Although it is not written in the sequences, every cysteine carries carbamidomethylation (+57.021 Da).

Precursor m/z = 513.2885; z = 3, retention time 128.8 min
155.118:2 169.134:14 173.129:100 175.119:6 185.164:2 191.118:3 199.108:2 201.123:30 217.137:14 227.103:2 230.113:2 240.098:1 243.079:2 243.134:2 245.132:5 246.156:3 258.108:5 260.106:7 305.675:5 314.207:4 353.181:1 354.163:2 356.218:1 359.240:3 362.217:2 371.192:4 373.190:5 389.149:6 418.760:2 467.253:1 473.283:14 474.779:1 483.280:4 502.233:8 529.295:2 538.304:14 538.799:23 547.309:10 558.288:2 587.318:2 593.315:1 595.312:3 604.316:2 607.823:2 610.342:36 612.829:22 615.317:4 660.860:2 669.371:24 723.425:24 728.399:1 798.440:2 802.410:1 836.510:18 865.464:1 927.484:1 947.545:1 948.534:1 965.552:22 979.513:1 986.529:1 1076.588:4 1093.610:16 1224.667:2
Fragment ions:
175.12 y1
246.16 y2
359.24 y3
473.28 y4
610.34 y5
305.68 y5^2+
723.43 y6
362.22 y6^2+
836.51 y7
418.76 y7^2+
965.55 y8
483.28 y8^2+
1093.61 y9
547.31 y9^2+
612.83 y10^2+
669.37 y11^2+
201.12 b2
314.21 b3
593.32 y5-17
947.55 y8-18
948.53 y8-17
1076.59 y9-17
538.30 y9-18^2+
538.80 y9-17^2+
604.32 y10-17^2+
660.86 y11-17^2+
173.13 a2
217.14 internal LM-28
230.11 internal QE-28
240.10 internal QE-18
243.13 internal EL
245.13 internal LM
258.11 internal QE
260.11 internal MQ
353.18 internal QEL-18
356.22 internal ELI
371.19 internal QEL
373.19 internal LMQ
389.15 internal MQE
502.23 internal LMQE
Suggested sequence: TVLMQELIHNIAR
Chance of being right: 99%
Also possible: none in contention
Calculated mass: 1536.8446 Da
Explained intensity: 89%
Bond coverage: 11 of 12
Source protein: ATP synthase subunit beta (atpD, O67828)
Order not shown by the fragments: T1-V2

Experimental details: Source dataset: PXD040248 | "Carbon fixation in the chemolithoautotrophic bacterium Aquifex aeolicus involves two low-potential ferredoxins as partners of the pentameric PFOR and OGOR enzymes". The sample is from Aquifex aeolicus. The sample: strain: VF5; material: cells; medium: SME mineral medium with thiosulfate under H2/CO2; time: late exponential phase; extract: total protein extract (5% SDS), S-Trap digestion. Peptides were generated by digestion with trypsin. Data were collected with HCD fragmentation on Q Exactive.